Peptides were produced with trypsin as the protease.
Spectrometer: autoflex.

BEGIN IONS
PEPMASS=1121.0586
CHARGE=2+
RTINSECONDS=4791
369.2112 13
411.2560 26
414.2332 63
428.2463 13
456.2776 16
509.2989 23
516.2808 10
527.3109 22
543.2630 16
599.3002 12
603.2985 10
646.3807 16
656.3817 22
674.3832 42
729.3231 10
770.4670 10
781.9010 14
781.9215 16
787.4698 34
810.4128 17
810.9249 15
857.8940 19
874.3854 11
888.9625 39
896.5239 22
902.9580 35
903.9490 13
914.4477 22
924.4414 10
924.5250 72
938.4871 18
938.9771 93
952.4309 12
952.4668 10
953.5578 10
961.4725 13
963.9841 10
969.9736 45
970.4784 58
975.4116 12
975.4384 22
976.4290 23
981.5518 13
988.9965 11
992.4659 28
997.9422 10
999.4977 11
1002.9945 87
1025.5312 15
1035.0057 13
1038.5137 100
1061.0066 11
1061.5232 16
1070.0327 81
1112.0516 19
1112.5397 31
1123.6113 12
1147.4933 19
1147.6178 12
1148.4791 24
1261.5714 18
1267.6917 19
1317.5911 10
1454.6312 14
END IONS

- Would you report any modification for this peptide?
  No.

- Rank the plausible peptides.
  * ATAAVIFLHGLGDTGHGWAEAF - 99%

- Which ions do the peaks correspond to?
  b5 414.2332
b6-H2O 509.2989
b6 527.3109
b7-H2O 656.3817
b7 674.3832
b8 787.4698
y16^2 857.8940
y8 874.3854
b18^2 902.9580
y17^2 914.4477
b9 924.5250
b19^2 938.4871
a10 953.5578
y18^2 963.9841
y9 975.4384
b10 981.5518
y19^2 999.4977
b20^2 1002.9945
y20^2 1035.0057
b21^2 1038.5137
p-H2O^2 1112.0516
p-NH3^2 1112.5397
y11 1147.4933
y13 1317.5911
y14 1454.6312

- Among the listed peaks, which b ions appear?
  b5, b6, b7, b8, b9, b10, b18, b19, b20 and b21.

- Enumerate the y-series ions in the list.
  y8, y9, y11, y13, y14, y16, y17, y18, y19 and y20.

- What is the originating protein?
  Acyl-protein thioesterase 1 (LYPLA1, O75608), residues 20 to 41.